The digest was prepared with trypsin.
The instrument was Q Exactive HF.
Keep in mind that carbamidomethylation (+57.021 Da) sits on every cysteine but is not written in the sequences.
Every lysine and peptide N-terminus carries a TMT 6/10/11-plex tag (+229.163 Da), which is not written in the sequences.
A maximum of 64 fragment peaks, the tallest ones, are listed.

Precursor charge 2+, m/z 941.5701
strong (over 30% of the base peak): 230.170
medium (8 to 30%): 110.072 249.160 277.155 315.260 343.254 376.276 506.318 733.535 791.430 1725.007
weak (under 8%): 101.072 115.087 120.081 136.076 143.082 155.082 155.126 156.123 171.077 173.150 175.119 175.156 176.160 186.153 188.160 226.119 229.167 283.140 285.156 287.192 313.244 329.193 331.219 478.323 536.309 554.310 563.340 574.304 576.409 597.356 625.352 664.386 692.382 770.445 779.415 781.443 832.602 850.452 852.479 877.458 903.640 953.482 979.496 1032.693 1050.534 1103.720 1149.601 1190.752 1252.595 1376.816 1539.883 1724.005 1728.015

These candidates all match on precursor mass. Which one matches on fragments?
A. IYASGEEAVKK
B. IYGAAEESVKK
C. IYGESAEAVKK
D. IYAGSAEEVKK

C. Matching the b and y ions to the spectrum gives 15 for A, 11 for B, 18 for C and 10 for D.

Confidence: 99%
Annotated peaks: 136.076 Imm-Y | 230.170 cleaved tag | 315.260 a1 | 343.254 b1 | 376.276 y1 | 478.323 a2 | 506.318 b2 | 563.340 b3 | 664.386 a4 | 692.382 b4 | 733.535 y2 | 770.445 y10²⁺ | 779.415 b5 | 832.602 y3 | 850.452 b6 | 903.640 y4 | 979.496 b7 | 1050.534 b8 | 1103.720 y6 | 1149.601 b9 | 1190.752 y7 | 1376.816 y9 | 1539.883 y10